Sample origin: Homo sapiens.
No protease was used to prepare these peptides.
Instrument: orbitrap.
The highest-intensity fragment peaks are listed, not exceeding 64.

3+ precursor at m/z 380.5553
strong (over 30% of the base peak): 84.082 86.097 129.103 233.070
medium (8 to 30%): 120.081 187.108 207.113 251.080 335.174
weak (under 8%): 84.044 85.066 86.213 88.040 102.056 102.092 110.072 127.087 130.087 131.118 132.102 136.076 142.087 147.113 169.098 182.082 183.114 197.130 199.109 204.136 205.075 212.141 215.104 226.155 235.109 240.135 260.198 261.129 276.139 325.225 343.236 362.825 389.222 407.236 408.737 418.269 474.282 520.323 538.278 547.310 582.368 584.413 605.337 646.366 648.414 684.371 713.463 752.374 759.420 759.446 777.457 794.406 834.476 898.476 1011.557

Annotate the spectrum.
mz,ion
132.102,y1 +I
260.198,y2 +K
407.236,y3 +M[Oxidation]
520.323,y4 +L
648.414,y5 +K
777.457,y6 +E
1011.557,y8 +SF
343.236,y3-CH4SO
389.222,y3-H2O
584.413,y5-CH4SO
713.463,y6-CH4SO
759.446,y6-H2O
199.109,b2-NH3
84.044,imm. E-H2O
84.082,imm. K-NH3
86.097,imm. L/I
102.056,imm. E
120.081,imm. F

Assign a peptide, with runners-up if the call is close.
KSFEKLM[Oxidation]KI
Match confidence: 98%

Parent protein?
Zinc finger protein 512 (ZNF512, Q96ME7), residues 476 to 484.

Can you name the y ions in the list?
y1, y2, y3, y4, y5, y6 and y8.

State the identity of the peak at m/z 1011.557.
The peak at m/z 1011.557 belongs to y8, i.e. the last 8 residues (SFEKLMKI), charge 1+.

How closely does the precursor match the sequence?
The calculated m/z equals 380.5546; accordingly, the error equals +1.8 ppm.